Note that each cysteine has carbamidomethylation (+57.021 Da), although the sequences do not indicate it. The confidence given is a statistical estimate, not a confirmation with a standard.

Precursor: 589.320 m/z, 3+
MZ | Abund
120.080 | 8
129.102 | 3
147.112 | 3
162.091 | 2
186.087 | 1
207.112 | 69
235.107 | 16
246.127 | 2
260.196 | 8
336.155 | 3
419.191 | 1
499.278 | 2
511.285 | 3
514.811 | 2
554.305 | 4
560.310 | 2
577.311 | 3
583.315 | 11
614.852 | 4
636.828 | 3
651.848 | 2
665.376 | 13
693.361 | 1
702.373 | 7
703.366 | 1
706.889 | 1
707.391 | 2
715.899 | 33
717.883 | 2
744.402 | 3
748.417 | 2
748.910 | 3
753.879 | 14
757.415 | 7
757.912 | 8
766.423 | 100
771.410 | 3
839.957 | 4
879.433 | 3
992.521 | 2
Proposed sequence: SFTTTAEREIVRDIK, high
Elemental formula: C76H128N22O26
Fragment annotation: y_1 +K at 147.112; y_2 +I at 260.196; y_8++ at 514.811; y_10++ +AE at 614.852; y_11++ +T at 665.376; y_12++ +T at 715.899; y_13++ +T at 766.423; y_13+++ at 511.285; y_14++ +F at 839.957; y_14+++ at 560.310; b_2 +SF at 235.107; b_3 +T at 336.155; b_13++ at 753.879; y_1-H2O at 129.102; y_12-H2O++ at 706.889; y_12-NH3++ at 707.391; y_13-H2O++ at 757.415; y_13-NH3++ at 757.912; b_4-H2O at 419.191; a_2 at 207.112; p-H2O+++ at 583.315; F immonium at 120.080

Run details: Species: Homo sapiens. The method of fragmentation was HCD.